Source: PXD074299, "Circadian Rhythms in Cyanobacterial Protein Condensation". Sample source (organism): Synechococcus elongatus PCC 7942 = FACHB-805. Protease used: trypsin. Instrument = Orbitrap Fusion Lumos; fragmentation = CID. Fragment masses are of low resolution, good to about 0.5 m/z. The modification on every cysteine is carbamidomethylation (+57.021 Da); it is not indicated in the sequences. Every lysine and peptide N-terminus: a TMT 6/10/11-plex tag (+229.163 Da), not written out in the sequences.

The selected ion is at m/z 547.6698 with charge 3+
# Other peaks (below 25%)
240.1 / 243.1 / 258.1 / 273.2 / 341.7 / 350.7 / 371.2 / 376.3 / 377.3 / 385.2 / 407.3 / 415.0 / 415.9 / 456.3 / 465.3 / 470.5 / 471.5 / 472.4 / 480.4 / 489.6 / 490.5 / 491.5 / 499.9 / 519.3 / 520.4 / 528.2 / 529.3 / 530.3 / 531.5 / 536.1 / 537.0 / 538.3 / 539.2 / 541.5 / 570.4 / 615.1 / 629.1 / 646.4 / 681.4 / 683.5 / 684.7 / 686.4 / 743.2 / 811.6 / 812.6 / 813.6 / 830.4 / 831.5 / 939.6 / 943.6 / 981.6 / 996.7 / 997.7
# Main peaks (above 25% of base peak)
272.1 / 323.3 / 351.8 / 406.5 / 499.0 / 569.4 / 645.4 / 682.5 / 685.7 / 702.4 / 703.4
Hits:
1. ILILEQGPYLPR (99%)
Modified residues: only the fixed ones
Molecular formula: C75[13C]4H130N17[15N]O19
Calculated mass: 1639.9864 Da
Backbone bonds with an ion: 8 of 11
Neutral mass: 1639.988 Da
Residues the ladder does not order: I1-L2, P8-Y9, P11-R12
Fragment annotation:
- y2, 272.1
- y5(2+), 323.3
- y6(2+), 351.8
- y3, 385.2
- b5(2+), 406.5
- y7(2+), 415.9
- b2, 456.3
- b6(2+), 470.5
- y8(2+), 480.4
- b7(2+), 499.0
- a3, 541.5
- b3, 569.4
- b3 iso1, 570.4
- b9(2+), 629.1
- y5, 645.4
- y5 iso1, 646.4
- b4, 682.5
- b4 iso1, 683.5
- b10(2+), 685.7
- y6, 702.4
- y6 iso1, 703.4
- b5, 811.6
- b5 iso1, 812.6
- y7, 830.4
- y7 iso1, 831.5
- b6, 939.6
- b7, 996.7
- b7 iso1, 997.7